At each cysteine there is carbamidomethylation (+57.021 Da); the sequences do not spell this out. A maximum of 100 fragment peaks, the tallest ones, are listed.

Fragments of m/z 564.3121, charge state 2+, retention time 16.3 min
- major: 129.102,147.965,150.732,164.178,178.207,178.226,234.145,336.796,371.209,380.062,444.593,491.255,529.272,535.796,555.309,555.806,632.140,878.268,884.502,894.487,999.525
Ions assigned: [(234.145, "y2"), (371.209, "y3"), (529.272, "y5"), (884.502, "y7"), (999.525, "y8"), (894.487, "b7"), (491.255, "b8²⁺"), (129.102, "y1-H2O"), (555.309, "parent-H2O²⁺"), (555.806, "parent-NH3²⁺")]
Top hit: KDLK[+114.0429]TGHSK
Posterior probability: 99%
Next best: none close
Modified residues: a diglycine remnant of ubiquitin on K4
Precursor error: +0.2 ppm
Intensity explained: 57%
Cleavages seen: 6 of 8
From protein: TAR DNA-binding protein 43 (TARDBP, Q13148)
Residues: 137-145
Protein's organism: Homo sapiens
Order taken from the database: L3-K4, T5-G6

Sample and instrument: The biological source of the sample is Homo sapiens. The sample: strain: HEK293T; material: cells; genotype: mysterin wild type overexpression; extract: K-ε-GG ubiquitin remnant peptide enrichment. Digestion enzyme: trypsin. Precursors were fragmented using HCD; instrument: Orbitrap Fusion Lumos.